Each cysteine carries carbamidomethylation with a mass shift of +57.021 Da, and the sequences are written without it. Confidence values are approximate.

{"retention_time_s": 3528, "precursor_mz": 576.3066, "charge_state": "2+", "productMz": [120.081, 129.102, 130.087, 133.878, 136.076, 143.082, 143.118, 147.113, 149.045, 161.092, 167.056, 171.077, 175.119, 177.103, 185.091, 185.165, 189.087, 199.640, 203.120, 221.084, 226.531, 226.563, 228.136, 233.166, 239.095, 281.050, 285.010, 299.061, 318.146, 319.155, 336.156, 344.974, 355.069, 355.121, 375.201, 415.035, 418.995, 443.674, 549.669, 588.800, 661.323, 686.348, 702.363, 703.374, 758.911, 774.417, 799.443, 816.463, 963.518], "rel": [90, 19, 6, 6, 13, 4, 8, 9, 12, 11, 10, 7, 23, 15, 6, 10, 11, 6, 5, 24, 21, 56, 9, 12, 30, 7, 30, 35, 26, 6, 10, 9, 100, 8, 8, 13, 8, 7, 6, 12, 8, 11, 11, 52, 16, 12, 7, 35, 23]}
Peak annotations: 175.119: y1+, 375.201: y3+, 703.374: y6+, 816.463: y7+, 963.518: y8+, 189.087: b2+, 336.156: b3+, 686.348: y6-NH3+, 799.443: y7-NH3+, 171.077: b2-H2O+, 318.146: b3-H2O+, 161.092: a2+, 120.081: imm(F)
Ranked matches:
* STFLQSIAER (0.99)
Modified residues: none
Calculated mass: 1150.5982 Da
Precursor mass error: +0.4 ppm
Share of listed intensity explained: 36%
Bond coverage: 5 of 9
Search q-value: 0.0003
Precursor neutral mass: 1150.599 Da
Stretches of unproven order: S1-T2, Q5-I7, A8-E9

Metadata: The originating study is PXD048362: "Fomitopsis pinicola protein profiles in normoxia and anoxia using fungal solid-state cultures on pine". The sample derives from Fomitopsis pinicola. Peptides were generated by digestion with trypsin. Spectra were acquired on Orbitrap Exploris 480.